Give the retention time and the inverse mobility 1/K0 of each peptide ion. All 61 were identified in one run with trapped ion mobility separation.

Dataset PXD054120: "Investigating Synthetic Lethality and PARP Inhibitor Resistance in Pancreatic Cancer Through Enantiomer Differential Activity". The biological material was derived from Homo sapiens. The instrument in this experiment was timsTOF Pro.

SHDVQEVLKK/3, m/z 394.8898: 14.2 min, 1/K0 0.696
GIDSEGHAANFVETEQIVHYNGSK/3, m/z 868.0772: 31.3 min, 1/K0 1.098
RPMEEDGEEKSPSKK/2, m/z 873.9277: 7.2 min, 1/K0 1.060
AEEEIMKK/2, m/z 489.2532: 11.2 min, 1/K0 0.828
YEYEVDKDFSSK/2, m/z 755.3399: 24.8 min, 1/K0 1.009
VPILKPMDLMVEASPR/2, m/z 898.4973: 43.2 min, 1/K0 1.139
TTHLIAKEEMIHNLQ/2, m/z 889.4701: 25.6 min, 1/K0 1.137
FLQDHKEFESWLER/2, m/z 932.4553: 35.4 min, 1/K0 1.144
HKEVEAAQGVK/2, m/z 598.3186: 7.2 min, 1/K0 0.911
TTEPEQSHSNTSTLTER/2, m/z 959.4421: 15.0 min, 1/K0 1.118
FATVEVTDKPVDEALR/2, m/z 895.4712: 32.6 min, 1/K0 1.154
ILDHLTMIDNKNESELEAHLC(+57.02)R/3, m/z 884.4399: 35.2 min, 1/K0 1.109
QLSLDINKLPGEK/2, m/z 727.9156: 33.9 min, 1/K0 1.016
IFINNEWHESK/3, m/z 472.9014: 26.3 min, 1/K0 0.766
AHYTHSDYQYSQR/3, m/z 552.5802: 7.7 min, 1/K0 0.825
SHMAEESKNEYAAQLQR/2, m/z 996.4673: 18.1 min, 1/K0 1.155
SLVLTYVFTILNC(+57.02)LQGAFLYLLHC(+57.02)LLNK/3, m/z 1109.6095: 59.0 min, 1/K0 1.297
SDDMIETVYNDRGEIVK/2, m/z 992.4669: 36.4 min, 1/K0 1.173
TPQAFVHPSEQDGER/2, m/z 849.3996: 19.3 min, 1/K0 1.071
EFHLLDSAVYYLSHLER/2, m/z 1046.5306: 55.6 min, 1/K0 1.320
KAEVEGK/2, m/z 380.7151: 3.9 min, 1/K0 0.738
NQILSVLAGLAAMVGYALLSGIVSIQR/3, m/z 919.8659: 59.0 min, 1/K0 1.204
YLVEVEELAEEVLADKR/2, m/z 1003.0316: 54.1 min, 1/K0 1.251
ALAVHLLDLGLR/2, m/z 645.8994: 43.5 min, 1/K0 0.998
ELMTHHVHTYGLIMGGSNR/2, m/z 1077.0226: 25.9 min, 1/K0 1.211
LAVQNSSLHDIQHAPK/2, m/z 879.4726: 21.2 min, 1/K0 1.194
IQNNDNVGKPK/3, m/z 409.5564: 10.6 min, 1/K0 0.748
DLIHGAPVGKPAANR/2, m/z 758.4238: 20.6 min, 1/K0 1.041
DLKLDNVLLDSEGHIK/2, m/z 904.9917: 38.5 min, 1/K0 1.151
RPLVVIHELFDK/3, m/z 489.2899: 34.2 min, 1/K0 0.803
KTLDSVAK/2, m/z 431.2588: 11.3 min, 1/K0 0.796
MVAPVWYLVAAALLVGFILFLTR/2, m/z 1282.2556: 59.1 min, 1/K0 1.374
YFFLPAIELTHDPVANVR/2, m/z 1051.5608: 50.4 min, 1/K0 1.308
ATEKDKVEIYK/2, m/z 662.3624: 14.1 min, 1/K0 0.962
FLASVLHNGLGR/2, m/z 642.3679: 32.0 min, 1/K0 0.994
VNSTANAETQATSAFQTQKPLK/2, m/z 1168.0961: 26.8 min, 1/K0 1.269
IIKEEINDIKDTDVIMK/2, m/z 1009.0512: 33.3 min, 1/K0 1.211
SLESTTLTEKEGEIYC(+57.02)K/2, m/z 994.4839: 28.0 min, 1/K0 1.209
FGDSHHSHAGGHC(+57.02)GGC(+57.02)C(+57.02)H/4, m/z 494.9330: 6.7 min, 1/K0 0.816
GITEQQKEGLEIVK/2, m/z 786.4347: 24.9 min, 1/K0 1.080
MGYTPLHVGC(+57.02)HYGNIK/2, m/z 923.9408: 25.5 min, 1/K0 1.150
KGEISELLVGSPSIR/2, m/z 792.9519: 35.6 min, 1/K0 1.048
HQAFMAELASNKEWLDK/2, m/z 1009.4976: 35.0 min, 1/K0 1.244
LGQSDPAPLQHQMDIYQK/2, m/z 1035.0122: 29.7 min, 1/K0 1.194
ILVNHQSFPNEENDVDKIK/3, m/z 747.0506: 27.3 min, 1/K0 0.960
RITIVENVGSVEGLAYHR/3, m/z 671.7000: 34.4 min, 1/K0 0.961
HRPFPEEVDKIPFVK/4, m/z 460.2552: 32.2 min, 1/K0 0.830
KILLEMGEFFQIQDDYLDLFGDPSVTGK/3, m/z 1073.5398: 58.9 min, 1/K0 1.082
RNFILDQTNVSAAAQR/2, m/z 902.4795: 29.4 min, 1/K0 1.085
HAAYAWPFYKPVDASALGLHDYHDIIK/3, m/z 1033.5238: 42.9 min, 1/K0 1.249
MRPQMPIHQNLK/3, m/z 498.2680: 19.7 min, 1/K0 0.833
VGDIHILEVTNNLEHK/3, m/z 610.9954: 33.7 min, 1/K0 0.881
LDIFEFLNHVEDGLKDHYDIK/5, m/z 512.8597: 57.0 min, 1/K0 0.843
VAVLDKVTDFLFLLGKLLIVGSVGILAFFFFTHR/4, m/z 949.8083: 58.9 min, 1/K0 1.174
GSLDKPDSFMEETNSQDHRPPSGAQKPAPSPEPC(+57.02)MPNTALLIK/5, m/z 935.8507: 35.0 min, 1/K0 1.127
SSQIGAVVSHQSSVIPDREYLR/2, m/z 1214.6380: 31.4 min, 1/K0 1.348
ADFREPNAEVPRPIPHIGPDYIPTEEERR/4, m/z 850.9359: 33.7 min, 1/K0 1.075
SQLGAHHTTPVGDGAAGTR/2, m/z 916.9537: 14.1 min, 1/K0 1.119
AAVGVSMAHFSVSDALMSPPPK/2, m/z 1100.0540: 41.5 min, 1/K0 1.276
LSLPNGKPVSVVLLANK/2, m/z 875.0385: 39.6 min, 1/K0 1.145
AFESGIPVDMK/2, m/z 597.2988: 40.9 min, 1/K0 0.920